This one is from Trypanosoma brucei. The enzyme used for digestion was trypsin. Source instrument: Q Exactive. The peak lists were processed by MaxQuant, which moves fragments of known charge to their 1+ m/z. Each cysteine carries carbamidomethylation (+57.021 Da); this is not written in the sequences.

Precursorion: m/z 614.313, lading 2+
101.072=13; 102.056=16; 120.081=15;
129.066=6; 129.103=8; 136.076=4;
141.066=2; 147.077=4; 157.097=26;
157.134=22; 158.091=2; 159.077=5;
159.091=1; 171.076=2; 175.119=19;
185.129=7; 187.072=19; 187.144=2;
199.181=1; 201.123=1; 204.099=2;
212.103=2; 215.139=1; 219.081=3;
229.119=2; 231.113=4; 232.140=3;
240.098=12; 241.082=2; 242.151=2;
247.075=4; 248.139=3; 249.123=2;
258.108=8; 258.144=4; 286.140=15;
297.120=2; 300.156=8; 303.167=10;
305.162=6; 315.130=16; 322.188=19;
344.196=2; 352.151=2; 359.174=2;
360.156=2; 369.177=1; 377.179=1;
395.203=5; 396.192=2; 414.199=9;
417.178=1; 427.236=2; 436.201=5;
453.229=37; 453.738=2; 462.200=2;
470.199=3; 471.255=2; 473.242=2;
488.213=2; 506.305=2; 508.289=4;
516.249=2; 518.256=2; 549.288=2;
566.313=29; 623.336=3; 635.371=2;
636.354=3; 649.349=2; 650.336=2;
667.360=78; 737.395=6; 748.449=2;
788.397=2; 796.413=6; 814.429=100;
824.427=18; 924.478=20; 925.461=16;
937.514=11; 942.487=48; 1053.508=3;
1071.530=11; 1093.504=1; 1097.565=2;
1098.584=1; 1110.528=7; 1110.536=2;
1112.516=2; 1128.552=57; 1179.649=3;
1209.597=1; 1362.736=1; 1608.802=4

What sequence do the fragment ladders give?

The precursor at m/z 614.313 with charge 2+ has a neutral mass of 1226.611 Da.

y series, C-terminal end first, starting from the mass of water plus a proton (19.018):
y1 175.119: +156.101 = R
y2 322.188: +147.069 = F
y3 453.229: +131.041 = M
y4 566.313: +113.084 = L/I
y5 667.360: +101.047 = T
y6 814.429: +147.069 = F
y7 942.487: +128.058 = Q
y8 1071.530: +129.043 = E
y9 1128.552: +57.022 = G
Subtracting the last y ion from MH+: 99.07 = V

b series, N-terminal residue first, counted from a proton (1.007):
b 157.097: +156.090 = tentatively R, or G + V, order unknown
b 286.140: +129.043 = E
b 414.199: +128.059 = Q
b 1053.508: +639.309 = residues not identified by this step
The gap from the last b ion to the whole peptide (MH+, less water) is 156.10, which corresponds to R

VGEQFTLMFR is the matched peptide, and its calculated mass is 1226.612 Da. These steps cannot tell L from I.

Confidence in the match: confident, 99%
What each peak is: {"101.072": "Q immonium", "102.056": "E immonium", "120.081": "F immonium", "129.103": "a2", "157.097": "b2", "158.091": "y1-NH3", "159.077": "int. GE-CO", "175.119": "y1", "187.072": "int. GE", "187.144": "int. TL-CO", "215.139": "int. TL", "231.113": "int. FT-H2O", "240.098": "int. EQ-H2O", "249.123": "int. FT", "258.108": "int. EQ", "258.144": "a3", "286.140": "b3", "297.120": "int. GEQ-H2O", "305.162": "y2-NH3", "315.130": "int. GEQ", "322.188": "y2", "359.174": "int. QFT-H2O", "377.179": "int. QFT", "396.192": "b4-H2O", "414.199": "b4", "436.201": "y3-NH3", "453.229": "y3", "462.200": "int. GEQF", "549.288": "y4-NH3", "566.313": "y4", "649.349": "y5-H2O", "650.336": "y5-NH3", "667.360": "y5", "796.413": "y6-H2O", "814.429": "y6", "924.478": "y7-H2O", "925.461": "y7-NH3", "942.487": "y7", "1053.508": "b9", "1071.530": "y8", "1110.536": "y9-H2O", "1128.552": "y9"}